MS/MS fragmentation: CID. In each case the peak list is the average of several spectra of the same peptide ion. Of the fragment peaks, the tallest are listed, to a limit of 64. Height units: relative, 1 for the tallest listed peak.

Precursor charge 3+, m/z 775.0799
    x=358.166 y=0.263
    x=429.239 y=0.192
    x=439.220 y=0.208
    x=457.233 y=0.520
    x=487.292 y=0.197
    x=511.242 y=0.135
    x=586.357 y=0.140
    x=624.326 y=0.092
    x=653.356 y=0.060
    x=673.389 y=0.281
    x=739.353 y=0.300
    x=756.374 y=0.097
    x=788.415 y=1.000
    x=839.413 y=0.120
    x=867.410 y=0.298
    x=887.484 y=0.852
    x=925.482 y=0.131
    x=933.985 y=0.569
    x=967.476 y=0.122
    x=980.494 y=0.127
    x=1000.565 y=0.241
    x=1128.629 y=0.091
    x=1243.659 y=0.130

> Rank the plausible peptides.
ASAGAVPVADQLDQLVDSVQLAR, probability 0.99

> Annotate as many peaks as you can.
358.17 [b5], 429.24 [a6], 439.22 [b6-H2O], 457.23 [b6], 487.29 [y4], 511.24 [internal PVADQ], 586.36 [y5], 624.33 [internal PVADQL], 653.36 [b8], 673.39 [y6], 788.42 [y7], 839.41 [b10], 887.48 [y8], 925.48 [y17-NH3++], 933.99 [y17++], 967.48 [b11], 1000.57 [y9], 1128.63 [y10], 1243.66 [y11]

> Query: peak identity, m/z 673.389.
m/z 673.389, ion y6, the last 6 residues (SVQLAR), charge 1+.

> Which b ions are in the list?
b5, b6, b8, b10 and b11.

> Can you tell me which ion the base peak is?
Identity of m/z 788.415: y7 - the last 7 residues (DSVQLAR), charge 1+.

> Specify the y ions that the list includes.
y4, y5, y6, y7, y8, y9, y10, y11 and y17.